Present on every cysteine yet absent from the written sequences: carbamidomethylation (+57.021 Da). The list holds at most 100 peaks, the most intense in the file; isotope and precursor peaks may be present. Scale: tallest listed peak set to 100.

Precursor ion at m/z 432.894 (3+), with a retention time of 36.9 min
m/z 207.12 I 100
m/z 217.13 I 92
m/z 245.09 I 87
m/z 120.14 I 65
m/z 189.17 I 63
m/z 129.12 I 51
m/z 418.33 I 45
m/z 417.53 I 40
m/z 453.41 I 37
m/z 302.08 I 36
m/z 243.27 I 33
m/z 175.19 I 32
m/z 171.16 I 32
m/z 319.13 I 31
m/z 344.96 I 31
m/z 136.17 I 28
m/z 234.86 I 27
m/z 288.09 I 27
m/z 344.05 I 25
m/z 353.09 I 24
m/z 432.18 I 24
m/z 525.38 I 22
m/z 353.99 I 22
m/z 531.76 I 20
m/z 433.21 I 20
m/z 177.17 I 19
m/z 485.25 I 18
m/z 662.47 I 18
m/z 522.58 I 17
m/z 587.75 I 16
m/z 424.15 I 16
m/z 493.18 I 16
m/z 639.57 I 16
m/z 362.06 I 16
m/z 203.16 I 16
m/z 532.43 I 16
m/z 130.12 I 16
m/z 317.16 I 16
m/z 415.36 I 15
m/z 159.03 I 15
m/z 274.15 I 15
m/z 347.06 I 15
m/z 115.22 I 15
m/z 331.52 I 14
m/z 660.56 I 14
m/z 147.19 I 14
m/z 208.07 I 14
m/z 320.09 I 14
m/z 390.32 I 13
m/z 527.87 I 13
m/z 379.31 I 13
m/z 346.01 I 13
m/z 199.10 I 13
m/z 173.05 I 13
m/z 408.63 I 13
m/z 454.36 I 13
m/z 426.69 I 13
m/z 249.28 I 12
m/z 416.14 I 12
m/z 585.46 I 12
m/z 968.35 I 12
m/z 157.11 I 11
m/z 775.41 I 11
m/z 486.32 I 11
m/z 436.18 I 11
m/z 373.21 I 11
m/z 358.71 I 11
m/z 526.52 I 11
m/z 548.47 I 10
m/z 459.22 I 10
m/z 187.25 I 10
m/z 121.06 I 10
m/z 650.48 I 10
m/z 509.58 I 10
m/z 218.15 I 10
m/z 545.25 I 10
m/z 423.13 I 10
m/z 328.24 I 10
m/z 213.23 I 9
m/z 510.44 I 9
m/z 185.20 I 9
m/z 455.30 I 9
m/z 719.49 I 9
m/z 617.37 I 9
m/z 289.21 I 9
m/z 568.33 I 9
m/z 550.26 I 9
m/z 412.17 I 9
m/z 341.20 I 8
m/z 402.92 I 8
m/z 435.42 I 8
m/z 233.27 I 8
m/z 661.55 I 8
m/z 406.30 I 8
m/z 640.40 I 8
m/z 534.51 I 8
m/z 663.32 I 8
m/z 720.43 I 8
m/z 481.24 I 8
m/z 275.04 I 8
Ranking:
* SFTDALHAHGLK, high
Modifications: none; Molecular formula: C58H89N17O17; Calculated monoisotopic mass: 1295.6622 Da; Explained intensity: 23%; Bonds covered: 7 of 11; Observed mass: 1295.660 Da
Explained peaks: 147.19 -> y1, 317.16 -> y3, 525.38 -> y5, 662.47 -> y6, 775.41 -> y7, 481.24 -> y9^2+, 531.76 -> y10^2+, 129.12 -> y1-18, 217.13 -> b2-18, 207.12 -> a2, 120.14 -> imm F, 526.52 -> y5 M+1, 663.32 -> y6 M+1

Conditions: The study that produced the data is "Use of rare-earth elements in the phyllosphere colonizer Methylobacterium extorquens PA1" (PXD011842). Sampled organism(s): Methylorubrum extorquens PA1. Conditions of this sample: strain: PA1; material: bacterial cells. Protein cleavage by trypsin. Acquisition: HCD on Orbitrap Fusion. The fragment scans are low resolution (about ±0.5 m/z).